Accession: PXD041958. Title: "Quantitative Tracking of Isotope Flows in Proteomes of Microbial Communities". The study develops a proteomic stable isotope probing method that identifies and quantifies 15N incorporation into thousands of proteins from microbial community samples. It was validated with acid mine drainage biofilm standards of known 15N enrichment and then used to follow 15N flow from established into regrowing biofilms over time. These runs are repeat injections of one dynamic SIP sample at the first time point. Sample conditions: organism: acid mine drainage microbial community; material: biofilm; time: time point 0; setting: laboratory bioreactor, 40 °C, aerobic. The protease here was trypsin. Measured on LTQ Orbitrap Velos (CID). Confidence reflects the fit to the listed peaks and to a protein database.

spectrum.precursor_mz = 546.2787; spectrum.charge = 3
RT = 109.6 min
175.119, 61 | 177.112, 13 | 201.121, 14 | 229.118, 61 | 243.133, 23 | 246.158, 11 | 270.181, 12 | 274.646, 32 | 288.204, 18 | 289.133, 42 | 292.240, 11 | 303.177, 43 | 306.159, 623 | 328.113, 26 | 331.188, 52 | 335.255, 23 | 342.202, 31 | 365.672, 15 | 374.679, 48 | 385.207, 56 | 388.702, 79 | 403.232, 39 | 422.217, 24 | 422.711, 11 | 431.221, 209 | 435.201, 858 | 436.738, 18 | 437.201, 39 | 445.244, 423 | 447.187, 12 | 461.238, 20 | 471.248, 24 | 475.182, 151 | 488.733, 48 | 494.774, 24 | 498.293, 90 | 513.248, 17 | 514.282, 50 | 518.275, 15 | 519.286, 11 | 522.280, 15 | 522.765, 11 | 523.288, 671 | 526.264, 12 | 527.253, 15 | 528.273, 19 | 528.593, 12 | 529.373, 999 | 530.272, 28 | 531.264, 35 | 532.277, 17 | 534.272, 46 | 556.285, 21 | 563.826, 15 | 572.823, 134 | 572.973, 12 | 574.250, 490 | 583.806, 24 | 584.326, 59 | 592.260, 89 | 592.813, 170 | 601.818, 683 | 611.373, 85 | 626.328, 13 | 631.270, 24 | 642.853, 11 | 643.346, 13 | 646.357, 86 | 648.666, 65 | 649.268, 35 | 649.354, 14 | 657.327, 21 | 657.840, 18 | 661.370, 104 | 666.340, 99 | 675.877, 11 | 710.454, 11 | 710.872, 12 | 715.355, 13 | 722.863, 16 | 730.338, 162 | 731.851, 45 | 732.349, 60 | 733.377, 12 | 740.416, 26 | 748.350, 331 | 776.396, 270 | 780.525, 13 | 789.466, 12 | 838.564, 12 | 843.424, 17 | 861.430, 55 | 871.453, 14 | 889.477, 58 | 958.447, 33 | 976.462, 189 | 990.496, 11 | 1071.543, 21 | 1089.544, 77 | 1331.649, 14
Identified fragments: 175.119 -> y1; 306.159 -> y2; 435.201 -> y3; 274.646 -> y4^2+; 661.370 -> y5; 331.188 -> y5^2+; 776.396 -> y6; 388.702 -> y6^2+; 889.477 -> y7; 445.244 -> y7^2+; 494.774 -> y8^2+; 523.288 -> y9^2+; 572.823 -> y10^2+; 646.357 -> y11^2+; 710.872 -> y12^2+; 592.260 -> b5; 748.350 -> b7; 861.430 -> b8; 976.462 -> b9; 1089.544 -> b10; 289.133 -> y2-NH3; 530.272 -> y4-H2O; 531.264 -> y4-NH3; 514.282 -> y9-H2O^2+; 328.113 -> b3-H2O; 475.182 -> b4-H2O; 574.250 -> b5-H2O; 631.270 -> b6-H2O; 730.338 -> b7-H2O; 843.424 -> b8-H2O; 958.447 -> b9-H2O; 1071.543 -> b10-H2O; 201.121 -> int(ID-CO); 229.118 -> int(ID); 243.133 -> int(LE); 270.181 -> int(GVI); 342.202 -> int(IDL); 385.207 -> int(GVID); 403.232 -> int(FVGV); 471.248 -> int(DLLE)
Leading candidate: ESEFVGVIDLLEMR
Match confidence: 0.99
Modified residues: none
Calculated mass: 1635.8178 Da
Precursor error: -2.2 ppm
Matched intensity: 62%
Bonds covered: 12 of 13
Observed mass: 1635.814 Da